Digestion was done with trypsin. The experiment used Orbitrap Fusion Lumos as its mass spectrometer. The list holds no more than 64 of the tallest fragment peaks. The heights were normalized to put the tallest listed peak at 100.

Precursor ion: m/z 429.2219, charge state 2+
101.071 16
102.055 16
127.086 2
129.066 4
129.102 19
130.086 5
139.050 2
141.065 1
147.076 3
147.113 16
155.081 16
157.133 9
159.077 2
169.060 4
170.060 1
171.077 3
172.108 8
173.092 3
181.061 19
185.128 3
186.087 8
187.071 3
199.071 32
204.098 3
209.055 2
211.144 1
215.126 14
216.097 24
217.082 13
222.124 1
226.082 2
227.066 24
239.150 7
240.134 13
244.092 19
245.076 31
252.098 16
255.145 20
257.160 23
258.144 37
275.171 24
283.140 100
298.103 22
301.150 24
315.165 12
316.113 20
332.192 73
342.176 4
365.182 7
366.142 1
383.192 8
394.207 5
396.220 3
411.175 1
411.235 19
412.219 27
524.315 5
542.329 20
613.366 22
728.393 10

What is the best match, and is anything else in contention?
EDALPGQK, probability 0.99

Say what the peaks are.
283.140: internal PGQ
332.192: y_3
258.144: y_2-NH3
245.076: b_2
412.219: y_4-NH3
227.066: b_2-H2O
275.171: y_2
257.160: y_2-H2O
613.366: y_6
298.103: b_3-H2O
542.329: y_5
316.113: b_3
411.235: y_4-H2O
129.102: y_1-H2O
102.055: a_1
147.113: y_1
101.071: immonium Q
155.081: internal PG
215.126: y_4^2
217.082: a_2
315.165: y_3-NH3
728.393: y_7
157.133: internal AL-CO
186.087: internal GQ
130.086: y_1-NH3
187.071: internal DA
185.128: internal AL
396.220: internal LPGQ
159.077: internal DA-CO
127.086: internal PG-CO
211.144: internal LP